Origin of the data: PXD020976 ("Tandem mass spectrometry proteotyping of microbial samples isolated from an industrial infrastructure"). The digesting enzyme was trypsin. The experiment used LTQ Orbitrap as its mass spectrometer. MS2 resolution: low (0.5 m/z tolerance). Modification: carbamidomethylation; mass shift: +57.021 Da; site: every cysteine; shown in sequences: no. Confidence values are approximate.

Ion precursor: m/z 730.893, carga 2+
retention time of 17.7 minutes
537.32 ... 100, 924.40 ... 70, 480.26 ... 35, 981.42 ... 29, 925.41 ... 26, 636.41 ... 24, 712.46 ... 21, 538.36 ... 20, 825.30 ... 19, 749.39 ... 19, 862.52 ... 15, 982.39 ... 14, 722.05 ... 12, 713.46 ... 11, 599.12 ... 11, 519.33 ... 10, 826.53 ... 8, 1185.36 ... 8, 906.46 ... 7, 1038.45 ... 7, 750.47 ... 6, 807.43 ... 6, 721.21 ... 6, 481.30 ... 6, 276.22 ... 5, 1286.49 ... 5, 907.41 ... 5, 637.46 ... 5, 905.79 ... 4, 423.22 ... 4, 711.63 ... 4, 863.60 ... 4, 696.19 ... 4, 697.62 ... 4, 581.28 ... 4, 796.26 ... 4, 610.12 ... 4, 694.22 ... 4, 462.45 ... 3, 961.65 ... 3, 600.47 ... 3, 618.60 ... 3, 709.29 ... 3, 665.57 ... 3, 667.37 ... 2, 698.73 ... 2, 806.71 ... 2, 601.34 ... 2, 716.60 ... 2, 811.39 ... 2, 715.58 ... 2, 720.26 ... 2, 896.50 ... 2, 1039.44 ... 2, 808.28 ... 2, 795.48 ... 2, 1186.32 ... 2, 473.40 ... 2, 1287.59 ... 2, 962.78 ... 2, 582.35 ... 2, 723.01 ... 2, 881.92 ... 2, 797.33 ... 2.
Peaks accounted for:
ion	m/z
y2 +TR	276.22
y3 +M(ox)	423.22
y4 +G	480.26
y5 +G	537.32
y6 +V	636.41
y7 +L	749.39
y8 +I	862.52
y9 +V	961.65
b5	599.12
b6 +I	712.46
b7 +L	825.30
b8 +V	924.40
b9 +G	981.42
b10 +G	1038.45
b12 +M(ox)T	1286.49
y5-H2O	519.33
b5-H2O	581.28
b7-H2O	807.43
b8-H2O	906.46
a8	896.50
prec-H2O^2	722.05
y5 13C	538.36
y6 13C	637.46
b6 13C	713.46
y7 13C	750.47
b7-H2O 13C	808.28
y8 13C	863.60
b8 13C	925.41
y9 13C	962.78
b9 13C	982.39
b10 13C	1039.44
b12 13C	1287.59
Possible identities:
1) EIQEVILVGGM(ox)TR [confident]
Theoretical neutral mass: 1459.7705 Da
Explained intensity: 83%
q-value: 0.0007
Neutral mass: 1459.771 Da